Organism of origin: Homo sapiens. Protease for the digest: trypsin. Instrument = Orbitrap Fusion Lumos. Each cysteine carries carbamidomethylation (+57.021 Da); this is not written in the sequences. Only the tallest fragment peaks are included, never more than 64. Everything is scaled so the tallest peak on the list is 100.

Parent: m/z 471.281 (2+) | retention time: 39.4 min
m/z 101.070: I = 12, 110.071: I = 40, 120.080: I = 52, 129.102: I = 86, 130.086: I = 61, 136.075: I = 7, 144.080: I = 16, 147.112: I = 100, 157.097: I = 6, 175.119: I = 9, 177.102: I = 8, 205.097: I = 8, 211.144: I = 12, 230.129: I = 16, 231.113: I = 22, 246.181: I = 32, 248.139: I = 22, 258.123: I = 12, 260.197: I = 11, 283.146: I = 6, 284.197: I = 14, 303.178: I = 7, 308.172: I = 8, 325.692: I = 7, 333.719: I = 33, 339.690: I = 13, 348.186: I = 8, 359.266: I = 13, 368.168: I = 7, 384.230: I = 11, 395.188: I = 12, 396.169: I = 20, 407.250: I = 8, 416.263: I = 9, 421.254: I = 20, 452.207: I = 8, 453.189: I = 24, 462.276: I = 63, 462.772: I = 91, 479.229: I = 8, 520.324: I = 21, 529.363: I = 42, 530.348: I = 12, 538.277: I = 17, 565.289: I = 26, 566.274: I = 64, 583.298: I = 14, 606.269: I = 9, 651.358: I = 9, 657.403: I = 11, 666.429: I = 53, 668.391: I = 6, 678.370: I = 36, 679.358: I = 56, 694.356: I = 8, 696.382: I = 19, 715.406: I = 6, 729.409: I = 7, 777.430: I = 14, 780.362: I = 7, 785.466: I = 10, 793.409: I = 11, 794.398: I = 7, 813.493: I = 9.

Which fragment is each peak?
147.112 is y1; 246.181 is y2; 359.266 is y3; 529.363 is y5; 666.429 is y6; 333.719 is y6^2; 813.493 is y7; 407.250 is y7^2; 583.298 is b5; 696.382 is b6; 129.102 is y1-H2O; 130.086 is y1-NH3; 258.123 is b2-H2O; 395.188 is b3-H2O; 396.169 is b3-NH3; 452.207 is b4-H2O; 453.189 is b4-NH3; 565.289 is b5-H2O; 566.274 is b5-NH3; 283.146 is b5-H2O^2; 678.370 is b6-H2O; 679.358 is b6-NH3; 339.690 is b6-H2O^2; 777.430 is b7-H2O; 101.070 is a1; 248.139 is a2; 668.391 is a6; 462.276 is precursor-H2O^2; 462.772 is precursor-NH3^2; 284.197 is internal GLL; 308.172 is internal HGL; 421.254 is internal HGLL; 110.071 is H immonium; 120.080 is F immonium

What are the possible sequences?
QFHGLLVK (confidence 99%)